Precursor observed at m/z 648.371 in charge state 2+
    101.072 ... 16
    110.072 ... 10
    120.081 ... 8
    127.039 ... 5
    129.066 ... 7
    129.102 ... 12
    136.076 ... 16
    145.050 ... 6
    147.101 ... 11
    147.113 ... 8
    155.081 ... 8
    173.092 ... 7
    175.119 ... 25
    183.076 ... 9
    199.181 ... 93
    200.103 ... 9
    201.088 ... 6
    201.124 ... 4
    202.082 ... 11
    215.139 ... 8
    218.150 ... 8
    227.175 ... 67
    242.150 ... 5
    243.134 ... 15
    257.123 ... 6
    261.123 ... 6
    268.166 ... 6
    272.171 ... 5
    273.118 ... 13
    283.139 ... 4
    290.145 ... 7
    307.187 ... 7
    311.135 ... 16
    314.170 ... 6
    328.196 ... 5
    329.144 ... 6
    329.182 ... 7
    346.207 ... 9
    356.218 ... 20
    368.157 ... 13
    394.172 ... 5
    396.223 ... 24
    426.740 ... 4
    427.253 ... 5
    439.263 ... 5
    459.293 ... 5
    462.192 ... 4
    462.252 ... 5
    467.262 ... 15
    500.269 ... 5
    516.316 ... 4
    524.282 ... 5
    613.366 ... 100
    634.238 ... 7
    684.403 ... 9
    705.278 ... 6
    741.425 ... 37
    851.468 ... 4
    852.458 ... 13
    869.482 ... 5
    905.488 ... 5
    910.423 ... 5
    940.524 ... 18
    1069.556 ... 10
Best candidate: LLEAQGAPGLQAK - 99%
Modified residues: none
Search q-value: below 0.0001
Species: Chlamydomonas reinhardtii
Measured neutral mass: 1294.727 Da
Explained peaks:
mz,ion
101.072,immonium Q
129.066,internal GA
129.102,y1-H2O
147.113,y1
155.081,internal PG
173.092,internal EA-CO
183.076,internal EA-H2O
199.181,a2
200.103,internal AQ
201.088,internal EA
201.124,y2-NH3
215.139,internal LE-CO
218.150,y2
227.175,b2
242.150,internal LQ
243.134,internal LE
257.123,internal AQG
268.166,internal PGL
283.139,internal GAPG
307.187,y6++
311.135,internal EAQ-H2O
314.170,internal LEA
328.196,y3-H2O
329.144,internal EAQ
329.182,y3-NH3
346.207,y3
356.218,b3
396.223,internal PGLQ
427.253,b4
459.293,y4
462.252,y10-NH3++
467.262,internal PGLQA
516.316,y5
613.366,y6
684.403,y7
741.425,y8
852.458,y9-NH3
869.482,y9
940.524,y10
1069.556,y11

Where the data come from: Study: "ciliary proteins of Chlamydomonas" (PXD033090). The sample derives from Chlamydomonas reinhardtii. Conditions of this sample: strain: 21gr (CC-1690, mt+); genotype: wild type; material: cilia. Peptides were produced with trypsin as the protease. Instrument = Q Exactive HF; fragmentation = HCD.